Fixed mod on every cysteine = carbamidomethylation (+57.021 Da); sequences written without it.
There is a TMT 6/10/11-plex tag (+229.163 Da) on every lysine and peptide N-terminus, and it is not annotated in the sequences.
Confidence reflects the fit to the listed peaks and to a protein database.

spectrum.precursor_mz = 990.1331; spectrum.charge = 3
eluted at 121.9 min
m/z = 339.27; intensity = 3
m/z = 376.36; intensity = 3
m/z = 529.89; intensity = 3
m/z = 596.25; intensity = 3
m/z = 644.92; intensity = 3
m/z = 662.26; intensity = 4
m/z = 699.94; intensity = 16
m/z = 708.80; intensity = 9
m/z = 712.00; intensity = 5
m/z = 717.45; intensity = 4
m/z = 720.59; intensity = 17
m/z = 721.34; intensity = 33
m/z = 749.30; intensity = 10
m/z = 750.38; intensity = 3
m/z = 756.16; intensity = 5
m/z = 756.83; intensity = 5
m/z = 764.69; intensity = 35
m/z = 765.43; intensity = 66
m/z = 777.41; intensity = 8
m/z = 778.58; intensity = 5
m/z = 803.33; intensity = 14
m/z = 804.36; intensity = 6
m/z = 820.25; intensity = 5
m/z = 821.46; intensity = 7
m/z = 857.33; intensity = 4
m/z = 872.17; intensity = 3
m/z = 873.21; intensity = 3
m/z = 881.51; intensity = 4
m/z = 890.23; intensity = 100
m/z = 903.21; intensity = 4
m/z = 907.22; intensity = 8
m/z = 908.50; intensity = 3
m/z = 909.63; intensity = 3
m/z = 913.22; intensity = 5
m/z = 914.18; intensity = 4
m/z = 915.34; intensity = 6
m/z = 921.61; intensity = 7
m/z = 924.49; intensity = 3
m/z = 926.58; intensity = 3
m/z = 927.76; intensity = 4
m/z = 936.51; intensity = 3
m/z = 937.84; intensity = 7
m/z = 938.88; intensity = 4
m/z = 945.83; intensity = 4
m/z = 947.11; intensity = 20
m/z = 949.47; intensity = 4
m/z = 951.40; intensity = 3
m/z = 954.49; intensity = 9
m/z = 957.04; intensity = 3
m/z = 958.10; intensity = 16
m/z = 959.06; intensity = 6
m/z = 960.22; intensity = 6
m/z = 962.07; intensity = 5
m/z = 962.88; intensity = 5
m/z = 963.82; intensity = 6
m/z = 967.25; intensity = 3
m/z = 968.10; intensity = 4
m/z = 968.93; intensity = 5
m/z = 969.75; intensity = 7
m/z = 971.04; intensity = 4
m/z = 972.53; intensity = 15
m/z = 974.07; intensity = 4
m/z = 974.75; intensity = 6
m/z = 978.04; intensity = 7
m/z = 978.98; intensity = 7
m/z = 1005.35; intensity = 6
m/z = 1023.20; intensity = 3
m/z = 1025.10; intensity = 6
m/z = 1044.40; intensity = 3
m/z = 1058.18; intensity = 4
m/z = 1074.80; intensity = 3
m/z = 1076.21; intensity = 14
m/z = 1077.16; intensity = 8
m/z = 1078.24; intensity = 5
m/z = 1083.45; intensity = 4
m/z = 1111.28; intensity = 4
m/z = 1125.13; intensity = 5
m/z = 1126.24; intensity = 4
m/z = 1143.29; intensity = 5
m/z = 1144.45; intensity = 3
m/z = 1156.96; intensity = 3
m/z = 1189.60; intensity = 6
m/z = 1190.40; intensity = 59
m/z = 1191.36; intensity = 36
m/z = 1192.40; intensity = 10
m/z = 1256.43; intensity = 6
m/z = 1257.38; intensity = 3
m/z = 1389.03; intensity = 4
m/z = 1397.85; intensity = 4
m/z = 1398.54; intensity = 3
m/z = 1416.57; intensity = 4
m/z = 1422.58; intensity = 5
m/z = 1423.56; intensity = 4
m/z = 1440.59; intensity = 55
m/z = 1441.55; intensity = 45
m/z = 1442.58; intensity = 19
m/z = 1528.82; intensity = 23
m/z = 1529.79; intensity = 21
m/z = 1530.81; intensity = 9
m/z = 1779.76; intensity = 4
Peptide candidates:
1. TVNCVSWNPQIPSMM[Oxidation]ASASDDGTVR: 75%
2. TVNCVSWNPQIPSM[Oxidation]MASASDDGTVR: 25%
Marked peaks for the first candidate:
662.26,y6+
749.30,y7+
820.25,y8+
907.22,y9+
1256.43,y12+
1440.59,y14+
720.59,y14++
777.41,y15++
947.11,y18++
1083.45,y20++
803.33,b5+
1076.21,b7+
1190.40,b8+
1528.82,b11+
764.69,b11++
1398.54,b10-NH3+
890.23,b6+ or y17++
750.38,y7+ isotope
1077.16,b7+ isotope
1191.36,b8+ isotope
1257.38,y12+ isotope
1441.55,y14+ isotope
1529.79,b11+ isotope

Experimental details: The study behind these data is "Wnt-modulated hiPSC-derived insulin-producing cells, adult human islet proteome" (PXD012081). The sample was sourced from Homo sapiens. Conditions of this sample: run type: fraction series; material: hiPSC-derived pancreatic endocrine cells and adult pancreatic islets (mixed in TMT pool); extract: basic pH reversed-phase peptide fraction. The proteins were cleaved with trypsin. Instrument used: Orbitrap Fusion. Fragmentation used: CID. Fragment tolerance: 0.5 m/z.